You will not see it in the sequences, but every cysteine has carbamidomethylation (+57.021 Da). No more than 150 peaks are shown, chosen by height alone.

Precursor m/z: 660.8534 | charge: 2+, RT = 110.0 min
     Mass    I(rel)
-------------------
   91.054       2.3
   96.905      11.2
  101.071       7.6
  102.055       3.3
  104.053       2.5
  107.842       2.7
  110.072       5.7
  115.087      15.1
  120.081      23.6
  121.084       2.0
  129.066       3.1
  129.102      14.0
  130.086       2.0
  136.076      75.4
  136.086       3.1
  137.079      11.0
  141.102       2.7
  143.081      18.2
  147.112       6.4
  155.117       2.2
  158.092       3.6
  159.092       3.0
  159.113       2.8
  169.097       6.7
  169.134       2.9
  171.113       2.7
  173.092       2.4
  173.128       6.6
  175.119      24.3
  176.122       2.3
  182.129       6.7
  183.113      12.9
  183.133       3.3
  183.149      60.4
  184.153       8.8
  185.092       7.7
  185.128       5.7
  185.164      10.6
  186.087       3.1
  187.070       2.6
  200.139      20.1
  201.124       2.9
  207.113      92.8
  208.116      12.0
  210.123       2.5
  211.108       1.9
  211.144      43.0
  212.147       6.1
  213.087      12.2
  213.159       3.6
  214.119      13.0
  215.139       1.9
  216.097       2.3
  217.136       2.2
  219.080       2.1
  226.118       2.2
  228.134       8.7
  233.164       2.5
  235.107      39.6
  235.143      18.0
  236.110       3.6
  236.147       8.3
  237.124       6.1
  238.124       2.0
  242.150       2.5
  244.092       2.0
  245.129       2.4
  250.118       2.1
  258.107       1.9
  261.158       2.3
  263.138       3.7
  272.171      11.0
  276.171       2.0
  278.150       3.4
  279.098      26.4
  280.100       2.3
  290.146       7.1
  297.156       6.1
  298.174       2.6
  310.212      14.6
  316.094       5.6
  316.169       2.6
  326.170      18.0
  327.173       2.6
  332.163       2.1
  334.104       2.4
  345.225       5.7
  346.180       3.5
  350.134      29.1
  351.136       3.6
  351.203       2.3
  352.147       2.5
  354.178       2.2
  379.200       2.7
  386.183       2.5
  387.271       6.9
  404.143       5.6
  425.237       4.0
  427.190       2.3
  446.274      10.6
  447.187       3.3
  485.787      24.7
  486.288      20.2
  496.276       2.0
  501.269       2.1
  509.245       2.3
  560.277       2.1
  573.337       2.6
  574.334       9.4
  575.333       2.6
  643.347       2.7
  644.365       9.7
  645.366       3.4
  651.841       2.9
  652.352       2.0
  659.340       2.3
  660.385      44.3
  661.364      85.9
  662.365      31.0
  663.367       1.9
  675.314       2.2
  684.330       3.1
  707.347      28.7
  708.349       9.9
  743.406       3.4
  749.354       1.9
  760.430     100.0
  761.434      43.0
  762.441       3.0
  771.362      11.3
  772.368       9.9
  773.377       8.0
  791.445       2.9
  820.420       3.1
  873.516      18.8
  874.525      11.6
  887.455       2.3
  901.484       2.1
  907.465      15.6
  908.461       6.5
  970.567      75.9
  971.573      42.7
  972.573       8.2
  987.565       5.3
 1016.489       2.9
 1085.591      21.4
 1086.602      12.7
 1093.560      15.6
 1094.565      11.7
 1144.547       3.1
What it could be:
  AYDPIVSQTGLR picked at isotope +1	high, 90%
Modified residues: none
Molecular formula: C58H94N16O19
Theoretical neutral mass: 1318.6881 Da
Matched intensity: 58%
Backbone bonds with an ion: 8 of 11
Neutral mass: 1319.692 Da (M+1 peak)
Stretches of unproven order: A1-Y2, V6-S7, G10-L11
Fragment annotation: imm(Q) 101.071, imm(Y) 136.076, imm(Y) M+1 137.079, y1-NH3 158.092, internal-GL 171.113, y1 175.119, y1 M+1 176.122, internal-PI-CO 183.149, internal-PI-CO M+1 184.153, internal-DP-CO 185.092, internal-IV-CO 185.164, a2 207.113, a2 M+1 208.116, internal-PI 211.144, internal-PI M+1 212.147, internal-DP 213.087, internal-IV 213.159, internal-SQ 216.097, b2 235.107, b2 M+1 236.110, internal-YD 279.098, internal-YD M+1 280.100, internal-PIV 310.212, internal-DPI 326.170, internal-DPI M+1 327.173, y3 345.225, b3 350.134, b3 M+1 351.136, internal-DPIV 425.237, y4 446.274, b4 447.187, y9^2 485.787, y9^2 M+1 486.288, y5 574.334, y5 M+1 575.333, y6-H2O 643.347, prec-NH3^2 651.841, y7-NH3 743.406, y7 760.430, y7 M+1 761.434, y7 M+2 762.441, y8 873.516, y8 M+1 874.525, y9 970.567, y9 M+1 971.573, y9 M+2 972.573, y10 1085.591, y10 M+1 1086.602
Probably co-isolated: QVSVSLPTYNGR (2+, m/z 660.85): b2 228.134, y3 346.180, b5 501.269, y4 509.245, y6 707.347, y8 907.465, y10 1093.560

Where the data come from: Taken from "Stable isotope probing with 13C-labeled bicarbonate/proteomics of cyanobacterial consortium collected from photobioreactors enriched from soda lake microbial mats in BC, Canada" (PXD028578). Experimental condition: organism: cyanobacterial consortium (Candidatus Phormidium alkaliphilum with heterotrophic bacteria); material: cell pellet; treatment: 13C-bicarbonate (2% 13C); setting: stirred photobioreactor, 16:8 h light:dark. The protein sample was treated with trypsin for digestion. The instrument in this experiment was Q Exactive; ions were fragmented by HCD.